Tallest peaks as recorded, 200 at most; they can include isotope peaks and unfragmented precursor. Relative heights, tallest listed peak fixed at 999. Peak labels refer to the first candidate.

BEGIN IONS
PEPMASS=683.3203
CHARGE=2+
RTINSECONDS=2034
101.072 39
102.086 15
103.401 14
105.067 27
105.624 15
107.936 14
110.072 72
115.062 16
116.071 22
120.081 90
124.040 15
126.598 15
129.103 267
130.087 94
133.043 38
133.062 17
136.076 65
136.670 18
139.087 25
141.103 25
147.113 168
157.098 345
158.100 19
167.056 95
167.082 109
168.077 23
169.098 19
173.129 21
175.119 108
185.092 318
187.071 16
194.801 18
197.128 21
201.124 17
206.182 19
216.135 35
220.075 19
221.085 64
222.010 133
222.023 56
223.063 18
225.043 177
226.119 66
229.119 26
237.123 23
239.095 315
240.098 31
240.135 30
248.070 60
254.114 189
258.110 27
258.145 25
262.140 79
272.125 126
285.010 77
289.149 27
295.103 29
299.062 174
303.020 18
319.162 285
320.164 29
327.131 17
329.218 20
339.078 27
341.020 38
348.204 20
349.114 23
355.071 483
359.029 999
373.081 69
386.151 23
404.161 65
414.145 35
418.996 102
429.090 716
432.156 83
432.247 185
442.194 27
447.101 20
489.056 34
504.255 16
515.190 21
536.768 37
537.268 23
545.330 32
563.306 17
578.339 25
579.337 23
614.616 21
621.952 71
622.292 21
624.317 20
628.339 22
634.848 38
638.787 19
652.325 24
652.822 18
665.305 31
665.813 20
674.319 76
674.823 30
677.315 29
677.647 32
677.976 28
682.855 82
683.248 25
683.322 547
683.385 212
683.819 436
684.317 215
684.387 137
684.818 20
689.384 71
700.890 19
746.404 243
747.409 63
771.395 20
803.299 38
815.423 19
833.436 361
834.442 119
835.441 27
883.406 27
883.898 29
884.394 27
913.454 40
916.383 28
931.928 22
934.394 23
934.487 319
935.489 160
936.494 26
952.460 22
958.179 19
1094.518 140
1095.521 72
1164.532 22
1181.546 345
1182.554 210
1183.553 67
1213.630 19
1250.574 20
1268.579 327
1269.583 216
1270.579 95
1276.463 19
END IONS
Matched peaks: 147.113 y(1) +K, 262.140 y(2) +D, 319.162 y(3) +G, 432.247 y(4) +L, 545.330 y(5) +L, 689.384 y(7) +GS, 746.404 y(8) +G, 833.436 y(9) +S, 934.487 y(10) +T, 1094.518 y(11) +C(+57.02), 1181.546 y(12) +S, 1268.579 y(13) +S, 185.092 b(2) +PS, 272.125 b(3) +S, 432.156 b(4) +C(+57.02), 934.394 b(10), 129.103 y(1)-H2O, 130.087 y(1)-NH3, 815.423 y(9)-H2O, 1164.532 y(12)-NH3, 1250.574 y(13)-H2O, 167.082 b(2)-H2O, 254.114 b(3)-H2O, 414.145 b(4)-H2O, 515.190 b(5)-H2O, 803.299 b(9)-H2O, 916.383 b(10)-H2O, 157.098 a(2), 404.161 a(4), 674.319 prec-H2O++, 683.322 prec++, 173.129 int SL-CO, 201.124 int SL, 220.075 int SC(+57.02)-CO, 240.135 int GSL-H2O, 248.070 int SC(+57.02), 258.145 int GSL, 133.043 immonium C(cam), 158.100 a(2) 13C, 320.164 y(3) 13C, 674.823 prec-H2O++ 13C, 683.819 prec++ 13C, 684.317 prec++ 13C2, 684.818 prec++ 13C3, 747.409 y(8) 13C, 834.442 y(9) 13C, 835.441 y(9) 13C2, 935.489 y(10) 13C, 936.494 y(10) 13C2, 1095.521 y(11) 13C, 1182.554 y(12) 13C, 1183.553 y(12) 13C2, 1269.583 y(13) 13C, 1270.579 y(13) 13C2
Suggested sequence: PSSC(+57.02)TSGGSLLGDK (almost certain, 99%)
Theoretical neutral mass: 1364.6242 Da; Precursor mass error: +1.4 ppm; Cleavages seen: 12 of 13; Protein: Methylmalonic aciduria type A protein, mitochondrial (MMAA, Q8IVH4); Protein's organism: Homo sapiens

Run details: Taxonomy: Homo sapiens. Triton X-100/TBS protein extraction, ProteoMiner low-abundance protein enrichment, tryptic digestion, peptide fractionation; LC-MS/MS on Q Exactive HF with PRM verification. Recorded for this sample: material: bladder tissue; method: LC-MS/MS, Q Exactive HF. Ion dissociation was performed by HCD.